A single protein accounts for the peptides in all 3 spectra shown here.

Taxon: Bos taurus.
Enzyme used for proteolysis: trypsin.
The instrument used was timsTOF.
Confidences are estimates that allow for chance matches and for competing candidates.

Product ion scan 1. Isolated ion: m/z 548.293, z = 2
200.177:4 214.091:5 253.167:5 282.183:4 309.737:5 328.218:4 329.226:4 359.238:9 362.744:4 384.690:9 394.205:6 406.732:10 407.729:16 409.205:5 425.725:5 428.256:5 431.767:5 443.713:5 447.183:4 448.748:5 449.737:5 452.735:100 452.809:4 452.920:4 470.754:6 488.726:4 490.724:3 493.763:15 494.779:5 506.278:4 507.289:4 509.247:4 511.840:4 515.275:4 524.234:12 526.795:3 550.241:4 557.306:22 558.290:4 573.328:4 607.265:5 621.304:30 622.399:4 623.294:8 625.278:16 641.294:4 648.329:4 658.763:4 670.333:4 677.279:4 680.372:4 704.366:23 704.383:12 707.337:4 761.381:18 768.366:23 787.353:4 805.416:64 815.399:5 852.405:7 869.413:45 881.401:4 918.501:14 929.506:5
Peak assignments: y7-CH4SO at 805.416, y7 at 869.413, y5 at 621.304, y6 at 768.366, y6-CH4SO at 704.366, y8-CH4SO at 918.501, y3 at 359.238, y6++ at 384.690, y7-NH3 at 852.405, b3 at 328.218
Peptide matches:
1. LLTFM[+15.9949]DALR (99%)

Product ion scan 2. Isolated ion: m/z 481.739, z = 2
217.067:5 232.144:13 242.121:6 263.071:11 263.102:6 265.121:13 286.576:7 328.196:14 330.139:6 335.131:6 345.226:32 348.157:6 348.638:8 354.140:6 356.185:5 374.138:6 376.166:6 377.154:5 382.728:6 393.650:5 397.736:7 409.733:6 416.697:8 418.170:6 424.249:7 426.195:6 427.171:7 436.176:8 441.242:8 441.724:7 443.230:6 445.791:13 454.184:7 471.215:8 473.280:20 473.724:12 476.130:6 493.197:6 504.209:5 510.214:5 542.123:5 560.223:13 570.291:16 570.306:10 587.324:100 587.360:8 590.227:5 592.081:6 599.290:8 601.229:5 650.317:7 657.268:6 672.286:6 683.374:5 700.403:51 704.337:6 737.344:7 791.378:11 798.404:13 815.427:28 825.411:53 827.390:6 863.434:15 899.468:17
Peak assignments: y5 at 587.324, y6 at 700.403, y3 at 345.226, y7 at 815.427, y4 at 473.280, y3-NH3 at 328.196, y2 at 232.144, y7-NH3 at 798.404, b2 at 263.071, y5-NH3 at 570.306, internal-DLNQ at 471.215, a3 at 348.157, b4-CH4SO at 426.195, b5-NH3 at 601.229, y6-NH3 at 683.374
Peptide matches:
1. M[+15.9949]DLNQIGR (99%)

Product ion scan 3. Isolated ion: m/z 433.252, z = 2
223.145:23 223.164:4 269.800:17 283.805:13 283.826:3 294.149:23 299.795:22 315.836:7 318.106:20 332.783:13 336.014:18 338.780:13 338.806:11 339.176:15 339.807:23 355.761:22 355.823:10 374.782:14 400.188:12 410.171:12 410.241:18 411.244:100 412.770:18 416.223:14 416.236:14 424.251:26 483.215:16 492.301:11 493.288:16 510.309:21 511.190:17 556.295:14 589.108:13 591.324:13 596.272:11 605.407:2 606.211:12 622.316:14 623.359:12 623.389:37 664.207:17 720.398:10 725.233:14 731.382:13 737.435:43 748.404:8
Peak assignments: y3 at 411.244, y6 at 737.435, y5 at 623.389, precursor-H2O++ at 424.251, y4 at 510.309, y4-NH3 at 493.288, y4-H2O at 492.301
Peptide matches:
1. QNLVHVR (95%)

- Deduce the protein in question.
  PIWIL3 (PIWIL3, E1B838).

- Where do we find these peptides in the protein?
  QNLVHVR (122-128), MDLNQIGR (249-256), LLTFMDALR (447-455).

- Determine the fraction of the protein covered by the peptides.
  3% coverage, from 24 of 890 residues.